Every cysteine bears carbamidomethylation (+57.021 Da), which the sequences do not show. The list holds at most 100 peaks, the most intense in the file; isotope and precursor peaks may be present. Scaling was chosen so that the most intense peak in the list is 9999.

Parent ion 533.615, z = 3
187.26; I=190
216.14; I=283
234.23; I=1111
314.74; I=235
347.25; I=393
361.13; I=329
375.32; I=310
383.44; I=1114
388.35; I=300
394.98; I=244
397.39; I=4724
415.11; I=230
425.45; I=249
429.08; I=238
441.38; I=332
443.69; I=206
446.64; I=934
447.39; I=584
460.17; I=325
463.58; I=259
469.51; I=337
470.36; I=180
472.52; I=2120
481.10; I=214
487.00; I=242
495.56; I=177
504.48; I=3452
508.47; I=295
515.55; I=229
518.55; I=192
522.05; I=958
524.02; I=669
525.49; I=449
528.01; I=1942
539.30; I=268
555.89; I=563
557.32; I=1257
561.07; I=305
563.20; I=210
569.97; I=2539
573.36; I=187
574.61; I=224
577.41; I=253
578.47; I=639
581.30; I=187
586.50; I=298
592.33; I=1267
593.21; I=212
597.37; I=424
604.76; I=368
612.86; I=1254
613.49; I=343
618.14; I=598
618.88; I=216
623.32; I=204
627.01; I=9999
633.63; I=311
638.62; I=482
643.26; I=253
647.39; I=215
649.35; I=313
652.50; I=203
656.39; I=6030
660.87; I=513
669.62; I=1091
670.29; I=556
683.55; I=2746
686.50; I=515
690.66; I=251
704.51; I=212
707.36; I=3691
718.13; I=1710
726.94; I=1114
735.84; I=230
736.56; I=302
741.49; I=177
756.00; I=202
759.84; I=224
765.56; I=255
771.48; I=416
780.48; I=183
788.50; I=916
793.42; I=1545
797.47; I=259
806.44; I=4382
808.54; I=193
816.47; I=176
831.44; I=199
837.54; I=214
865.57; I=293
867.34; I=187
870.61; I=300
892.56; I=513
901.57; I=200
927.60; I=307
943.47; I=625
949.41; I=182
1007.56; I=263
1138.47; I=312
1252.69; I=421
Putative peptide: ARLESVHVDMNISK
Confidence: 99%
Mods: none
Chemical formula: C67H115N21O22S
Calculated monoisotopic mass: 1597.8246 Da
Matched intensity: 70%
Bonds covered: 10 of 13
Order not fixed by the main ion series: A1-R2, L3-S5
Peak identities: 234.23 -> y2, 347.25 -> y3, 592.33 -> y5, 707.36 -> y6, 806.44 -> y7, 943.47 -> y8, 472.52 -> y8++, 522.05 -> y9++, 686.50 -> y12++, 557.32 -> b5, 656.39 -> b6, 793.42 -> b7, 397.39 -> b7++, 892.56 -> b8, 446.64 -> b8++, 1007.56 -> b9, 504.48 -> b9++, 569.97 -> b10++, 1252.69 -> b11, 627.01 -> b11++, 683.55 -> b12++, 726.94 -> b13++, 216.14 -> y2-H2O, 788.50 -> y7-H2O, 539.30 -> b5-H2O, 718.13 -> b13-H2O++, 528.01 -> prec-H2O+++, 593.21 -> y5 iso1

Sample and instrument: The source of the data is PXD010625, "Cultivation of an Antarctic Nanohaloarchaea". Experimental condition: run type: fraction series; organism: Candidatus Nanohaloarchaeum antarcticus with Halorubrum lacusprofundi (enrichment co-culture); material: cells (whole cell protein extract); extract: SDS-PAGE gel slice, in-gel trypsin digest; fraction: gel slice 52-95 kDa. Proteolysis was carried out with trypsin. Mass spectrometer used: Orbitrap Fusion Lumos. Fragment masses are of low resolution, good to about 0.5 m/z.